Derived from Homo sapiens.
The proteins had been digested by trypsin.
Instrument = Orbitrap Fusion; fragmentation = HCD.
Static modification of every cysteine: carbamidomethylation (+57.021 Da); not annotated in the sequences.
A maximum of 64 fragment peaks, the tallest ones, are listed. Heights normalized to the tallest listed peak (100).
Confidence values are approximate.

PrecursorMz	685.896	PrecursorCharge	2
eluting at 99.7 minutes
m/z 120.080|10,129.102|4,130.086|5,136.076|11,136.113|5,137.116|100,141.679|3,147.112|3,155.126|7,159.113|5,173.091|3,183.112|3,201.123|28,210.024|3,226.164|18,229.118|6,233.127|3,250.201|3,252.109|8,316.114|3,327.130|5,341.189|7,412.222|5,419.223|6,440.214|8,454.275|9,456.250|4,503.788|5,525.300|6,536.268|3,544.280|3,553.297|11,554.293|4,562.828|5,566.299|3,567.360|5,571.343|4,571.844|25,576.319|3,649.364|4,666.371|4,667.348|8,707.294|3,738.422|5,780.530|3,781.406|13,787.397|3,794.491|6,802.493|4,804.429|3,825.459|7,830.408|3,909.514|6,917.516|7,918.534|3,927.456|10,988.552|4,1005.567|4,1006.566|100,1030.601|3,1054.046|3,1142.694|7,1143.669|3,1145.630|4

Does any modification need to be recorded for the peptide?
Yes. Modification list: a heavy SILAC label on K3 and a heavy SILAC label on K12.

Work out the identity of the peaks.
155.13	y1 +K(+8)
226.16	y2 +A
341.19	y3 +D
454.28	y4 +L
567.36	y5 +L
794.49	y7 +NL
909.51	y8 +D
1006.57	y9 +P
503.79	y9++
571.84	y10++ +K(+8)
229.12	b2 +DI
804.43	b7
917.52	b8 +L
1030.60	b9 +L
1145.63	b10 +D
137.12	y1-H2O
988.55	y9-H2O
562.83	y10-H2O++
787.40	b7-NH3
201.12	a2
250.20	int IK(+8)
327.13	int PDN
440.21	int PDNL
553.30	int PDNLL

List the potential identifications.
DIK(+8)PDNLLLDAK(+8)
Confidence: very strong, 99%

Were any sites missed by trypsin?
No, none.